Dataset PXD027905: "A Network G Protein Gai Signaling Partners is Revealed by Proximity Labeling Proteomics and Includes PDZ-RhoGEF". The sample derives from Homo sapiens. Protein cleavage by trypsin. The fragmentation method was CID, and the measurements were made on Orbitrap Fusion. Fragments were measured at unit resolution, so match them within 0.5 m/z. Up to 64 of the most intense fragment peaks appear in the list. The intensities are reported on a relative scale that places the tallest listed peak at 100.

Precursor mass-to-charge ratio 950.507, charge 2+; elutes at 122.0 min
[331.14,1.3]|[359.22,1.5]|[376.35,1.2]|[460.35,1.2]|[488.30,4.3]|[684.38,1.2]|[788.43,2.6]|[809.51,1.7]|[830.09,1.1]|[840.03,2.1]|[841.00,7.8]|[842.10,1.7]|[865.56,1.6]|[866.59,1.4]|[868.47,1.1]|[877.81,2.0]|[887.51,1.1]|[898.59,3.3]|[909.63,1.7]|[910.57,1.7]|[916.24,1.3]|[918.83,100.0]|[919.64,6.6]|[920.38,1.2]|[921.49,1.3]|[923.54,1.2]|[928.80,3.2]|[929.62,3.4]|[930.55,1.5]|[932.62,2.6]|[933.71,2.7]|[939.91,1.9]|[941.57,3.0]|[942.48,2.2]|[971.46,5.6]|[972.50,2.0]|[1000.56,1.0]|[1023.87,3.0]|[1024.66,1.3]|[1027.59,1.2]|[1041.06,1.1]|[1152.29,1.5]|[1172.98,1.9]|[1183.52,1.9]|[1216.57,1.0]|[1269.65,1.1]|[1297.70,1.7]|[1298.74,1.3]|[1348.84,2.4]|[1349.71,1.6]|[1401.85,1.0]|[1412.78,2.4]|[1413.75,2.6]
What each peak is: 929.62 y8, 1412.78 y13, 971.46 b7, 941.57 parent-H2O^2, 930.55 y8+i, 972.50 b7+i, 1413.75 y13+i
Putative IDs:
#1 [+229.1629]-EEPVTADVINPM[+15.9949]ALR: 90%
Modified residues: a TMT 6/10/11-plex tag on the N-terminus and oxidation on M12
Molecular formula: C79[13C]4H139N20[15N]O27S
Monoisotopic mass: 1898.9975 Da
Bonds covered: 2 of 14
Protein match: U4/U6.U5 tri-snRNP-associated protein 1 (SART1, O43290)
Organism: Homo sapiens
Order taken from the database: E1-E2, P3-D7, V8-R15